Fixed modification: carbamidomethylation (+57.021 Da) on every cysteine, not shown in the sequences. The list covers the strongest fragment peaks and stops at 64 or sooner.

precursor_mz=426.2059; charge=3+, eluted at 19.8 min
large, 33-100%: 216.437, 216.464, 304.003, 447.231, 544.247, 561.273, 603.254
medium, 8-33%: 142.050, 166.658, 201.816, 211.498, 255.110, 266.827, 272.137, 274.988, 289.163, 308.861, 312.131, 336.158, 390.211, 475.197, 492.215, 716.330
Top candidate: SSHYQLNGTNR (very high)
Modified residues: none
Monoisotopic mass: 1275.5956 Da
Mass error: +0.2 ppm
Backbone bonds with an ion: 7 of 10
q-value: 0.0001
From protein: Sushi domain-containing 5 (susd5, A0A8M3ASV6)
Location: 614-624
Species: Danio rerio
Precursor neutral mass: 1275.596 Da
Labelled peaks:
272.137,y2-NH3
289.163,y2
312.131,b3
390.211,y3
447.231,y4
475.197,b4
544.247,y5-NH3
561.273,y5
603.254,b5
716.330,b6

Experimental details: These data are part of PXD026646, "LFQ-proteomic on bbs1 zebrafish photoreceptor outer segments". The sample material stems from Danio rerio. Outer segments isolated from dissected retinae, sucrose gradient enrichment, iST kit digestion (trypsin), iRT spike-in; nanoLC C18 (M-Class) on Q Exactive HF-X, DDA top20 HCD, label-free quantification. Recorded for this sample: material: photoreceptor outer segments (retina); genotype: bbs1 knockout; time: adult, 5 months; extract: sucrose gradient enriched outer segments. Digestion enzyme: trypsin. The data were collected using HCD fragmentation.